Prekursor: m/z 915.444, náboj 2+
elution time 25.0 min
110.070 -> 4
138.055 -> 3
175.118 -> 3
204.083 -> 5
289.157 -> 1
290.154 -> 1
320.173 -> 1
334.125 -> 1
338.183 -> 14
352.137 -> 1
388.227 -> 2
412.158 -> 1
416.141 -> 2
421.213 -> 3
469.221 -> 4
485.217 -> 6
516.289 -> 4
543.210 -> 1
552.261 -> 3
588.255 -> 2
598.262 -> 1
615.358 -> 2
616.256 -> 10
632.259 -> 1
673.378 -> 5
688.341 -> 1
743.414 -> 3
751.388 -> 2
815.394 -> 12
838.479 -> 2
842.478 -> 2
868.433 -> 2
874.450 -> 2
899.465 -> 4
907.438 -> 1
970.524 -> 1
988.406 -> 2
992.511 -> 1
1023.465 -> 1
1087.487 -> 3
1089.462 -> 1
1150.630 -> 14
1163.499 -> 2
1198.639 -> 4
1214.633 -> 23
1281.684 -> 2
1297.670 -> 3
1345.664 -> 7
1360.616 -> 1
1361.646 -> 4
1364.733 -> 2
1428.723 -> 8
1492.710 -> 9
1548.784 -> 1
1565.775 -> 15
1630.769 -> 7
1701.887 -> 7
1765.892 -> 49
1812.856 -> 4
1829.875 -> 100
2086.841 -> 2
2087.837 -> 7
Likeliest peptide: TVHM[+15.9949]MPM[+15.9949]QVQVQVNR
Probability: 0.75
Other candidates: TVHMM[+15.9949]PM[+15.9949]QVQVQVNR [0.20]
Positional isomers that this scan does not fully resolve.
Measured neutral mass: 1828.873 Da
Annotated peaks for the leading candidate:
110.070  imm. H
175.118  y(1)
289.157  y(2)
320.173  b(3)-H2O
338.183  b(3)
388.227  y(3)
416.141  int HM[+15.9949]M
485.217  b(4)
516.289  y(4)
552.261  b(5)-CH4SO
615.358  y(5)
616.256  b(5)
743.414  y(6)
815.394  y(13) 2+
842.478  y(7)
988.406  b(8)
1087.487  b(9)
1150.630  y(10)-CH4SO
1214.633  y(10)
1345.664  y(11)
1492.710  y(12)
1565.775  y(13)-CH4SO
1829.875  precursor

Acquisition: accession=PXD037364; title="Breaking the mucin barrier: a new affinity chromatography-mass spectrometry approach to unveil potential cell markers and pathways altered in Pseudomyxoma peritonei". The study covers Homo sapiens and Trypanosoma cruzi cruzi. Proteolysis was carried out with trypsin. MS instrument: TripleTOF 6600.